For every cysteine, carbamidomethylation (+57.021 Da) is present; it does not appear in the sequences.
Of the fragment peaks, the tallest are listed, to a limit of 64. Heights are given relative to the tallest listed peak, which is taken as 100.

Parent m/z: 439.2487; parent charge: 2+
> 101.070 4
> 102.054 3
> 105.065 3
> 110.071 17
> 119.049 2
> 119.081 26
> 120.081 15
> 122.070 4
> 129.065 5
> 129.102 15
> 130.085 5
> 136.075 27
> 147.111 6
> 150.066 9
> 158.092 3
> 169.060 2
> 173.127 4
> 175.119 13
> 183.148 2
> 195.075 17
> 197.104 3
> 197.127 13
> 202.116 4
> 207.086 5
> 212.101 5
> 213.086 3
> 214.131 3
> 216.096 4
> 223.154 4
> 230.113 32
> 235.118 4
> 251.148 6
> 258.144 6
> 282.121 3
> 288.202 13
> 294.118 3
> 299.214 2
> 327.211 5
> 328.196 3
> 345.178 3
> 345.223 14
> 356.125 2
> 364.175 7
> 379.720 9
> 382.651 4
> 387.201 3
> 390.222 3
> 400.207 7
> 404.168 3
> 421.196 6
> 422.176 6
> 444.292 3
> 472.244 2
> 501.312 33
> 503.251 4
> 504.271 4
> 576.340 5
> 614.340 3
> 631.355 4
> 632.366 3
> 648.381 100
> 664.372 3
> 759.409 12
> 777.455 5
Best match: TQFGVGLR
Probability correct: 0.99
Mods: none; Molecular formula: C39H64N12O11; Matched intensity: 48%; Bond coverage: 6 of 7; Source protein: Dyslexia-associated protein KIAA0319-like protein (KIAA0319L, Q8IZA0); Protein positions: 59-66; Precursor neutral mass: 876.483 Da; Stretches of unproven order: T1-Q2
Explained peaks: y1 +R (175.119); y2 +L (288.202); y3 +G (345.223); y4 +V (444.292); y5 +G (501.312); y6 +F (648.381); b2 +TQ (230.113); y1-NH3 (158.092); y3-H2O (327.211); y3-NH3 (328.196); y6-NH3 (631.355); y7-NH3 (759.409); b2-H2O (212.101); b2-NH3 (213.086); a2 (202.116); imm Q (101.070); imm F (120.081)

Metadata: Organism: Homo sapiens. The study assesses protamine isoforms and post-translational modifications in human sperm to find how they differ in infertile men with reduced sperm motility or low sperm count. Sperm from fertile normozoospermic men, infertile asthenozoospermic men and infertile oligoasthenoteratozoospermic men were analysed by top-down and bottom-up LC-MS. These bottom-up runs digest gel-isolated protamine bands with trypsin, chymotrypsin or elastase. The sample: material: sperm; extract: acid-extracted protamines, gel bands of protamine 1 and 2. Proteolysis was carried out with trypsin. Acquisition was done on Orbitrap Fusion Lumos.